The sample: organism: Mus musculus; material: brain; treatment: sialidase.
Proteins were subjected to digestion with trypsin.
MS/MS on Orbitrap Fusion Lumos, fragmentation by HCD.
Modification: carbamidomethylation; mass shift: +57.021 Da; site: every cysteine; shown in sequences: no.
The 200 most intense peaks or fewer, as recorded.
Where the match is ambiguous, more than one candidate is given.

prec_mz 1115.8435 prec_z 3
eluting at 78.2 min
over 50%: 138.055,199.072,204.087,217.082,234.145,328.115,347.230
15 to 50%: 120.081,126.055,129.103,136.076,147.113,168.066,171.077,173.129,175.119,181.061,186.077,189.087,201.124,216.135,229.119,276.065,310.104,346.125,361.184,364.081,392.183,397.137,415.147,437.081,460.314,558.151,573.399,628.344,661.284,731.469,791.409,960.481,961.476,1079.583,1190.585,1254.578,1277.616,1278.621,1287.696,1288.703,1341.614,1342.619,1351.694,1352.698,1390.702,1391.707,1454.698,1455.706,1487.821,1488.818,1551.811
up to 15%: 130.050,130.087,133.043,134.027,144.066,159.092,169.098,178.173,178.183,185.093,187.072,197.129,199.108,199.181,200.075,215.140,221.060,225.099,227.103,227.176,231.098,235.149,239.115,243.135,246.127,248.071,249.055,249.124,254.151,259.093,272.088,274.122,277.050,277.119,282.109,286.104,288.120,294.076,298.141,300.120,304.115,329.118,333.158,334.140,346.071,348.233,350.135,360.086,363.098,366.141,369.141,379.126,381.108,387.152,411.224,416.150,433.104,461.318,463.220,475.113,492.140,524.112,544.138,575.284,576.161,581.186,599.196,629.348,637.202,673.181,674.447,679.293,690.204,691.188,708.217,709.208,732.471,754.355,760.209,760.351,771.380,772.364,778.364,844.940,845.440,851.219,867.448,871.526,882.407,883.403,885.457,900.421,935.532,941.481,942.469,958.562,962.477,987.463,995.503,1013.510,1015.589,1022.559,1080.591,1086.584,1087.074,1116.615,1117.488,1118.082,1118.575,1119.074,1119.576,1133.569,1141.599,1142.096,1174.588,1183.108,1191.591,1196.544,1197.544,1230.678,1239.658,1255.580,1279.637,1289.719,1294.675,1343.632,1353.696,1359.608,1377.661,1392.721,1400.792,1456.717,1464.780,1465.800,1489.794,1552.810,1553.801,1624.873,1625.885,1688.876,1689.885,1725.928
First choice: ESESCDCLQGFQ[+0.9840]LTHSLGGGTGSGM[+15.9949]GTLLISK isolated at M+1
Confidence: low, 60%
Other contenders: ESESCDCLQ[+0.9840]GFQ[+0.9840]LTHSLGGGTGSGM[+15.9949]GTLLISK (very low, 20%)
Deamidation and a 13C precursor both add about 1 Da.
Measured neutral mass: 3344.509 Da (M+1 peak)
Explained peaks for the first candidate:
147.11  y1
234.15  y2
347.23  y3
460.31  y4
573.40  y5
674.45  y6
731.47  y7
935.53  y9
1022.56  y10
1079.58  y11
1294.68  y14
1351.69  y15
1464.78  y16
1551.81  y17
1688.88  y18
844.94  y18^2
1118.58  y23^2
217.08  b2
346.13  b3
708.22  b6
129.10  y1-18
130.09  y1-17
216.14  y2-18
871.53  y9-64
958.56  y10-64
1230.68  y14-64
1287.70  y15-64
1487.82  y17-64
1624.87  y18-64
1725.93  y19-64
199.07  b2-18
328.12  b3-18
415.15  b4-18
690.20  b6-18
189.09  a2
286.10  int(SES-18)
304.12  int(SES)
333.16  int(QGF)
334.14  int(GFQ[+0.9840])
363.10  int(SCD)
492.14  int(ESCD)
120.08  imm F
133.04  imm C(cam)
200.08  b2-18 iso1
235.15  y2 iso1
329.12  b3-18 iso1
348.23  y3 iso1
416.15  b4-18 iso1
461.32  y4 iso1
732.47  y7 iso1
845.44  y18^2 iso1
1080.59  y11 iso1
1119.07  y23^2 iso1
1119.58  y23^2 iso2
1288.70  y15-64 iso1
1352.70  y15 iso1
1353.70  y15 iso2
1488.82  y17-64 iso1
1552.81  y17 iso1
1553.80  y17 iso2
1625.89  y18-64 iso1
1689.89  y18 iso1